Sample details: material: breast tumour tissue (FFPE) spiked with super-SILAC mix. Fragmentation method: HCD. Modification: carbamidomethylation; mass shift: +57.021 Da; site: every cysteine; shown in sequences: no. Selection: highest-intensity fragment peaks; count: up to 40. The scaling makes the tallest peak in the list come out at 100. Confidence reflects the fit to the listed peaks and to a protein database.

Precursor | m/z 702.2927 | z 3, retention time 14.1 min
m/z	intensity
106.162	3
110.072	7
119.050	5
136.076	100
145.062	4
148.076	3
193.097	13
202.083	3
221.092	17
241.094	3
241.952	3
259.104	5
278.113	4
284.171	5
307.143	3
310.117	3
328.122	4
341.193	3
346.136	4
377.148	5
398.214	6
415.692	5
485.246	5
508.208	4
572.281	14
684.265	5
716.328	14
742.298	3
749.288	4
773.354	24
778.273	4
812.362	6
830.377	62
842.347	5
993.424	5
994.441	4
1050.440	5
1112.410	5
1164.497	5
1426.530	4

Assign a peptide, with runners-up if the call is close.
YGGGSSGGGSSSGGGYGGGSSSGGHK, probability 99%

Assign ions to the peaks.
  136.08 imm Y
  830.38 y10+
  773.35 y9+
  221.09 b2+
  572.28 y6+
  716.33 y8+
  193.10 a2+
  110.07 imm H
  812.36 y10-H2O+
  398.21 y4+
  842.35 y21++
  415.69 y10++
  1164.50 y14+
  259.10 internal GGGS
  1112.41 b15+
  485.25 y5+
  284.17 y2+
  993.42 y11+
  749.29 b10-H2O+
  145.06 internal GS
  278.11 b3+
  341.19 y3+
  202.08 internal GGS

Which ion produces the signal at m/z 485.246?
It is y5+ at m/z 485.246: the last 5 residues (SGGHK), charge 1+.

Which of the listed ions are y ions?
y2, y3, y4, y5, y6, y8, y9, y10, y11, y14 and y21.

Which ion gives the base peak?
Peak m/z 136.076 -> imm Y: the immonium ion of tyrosine.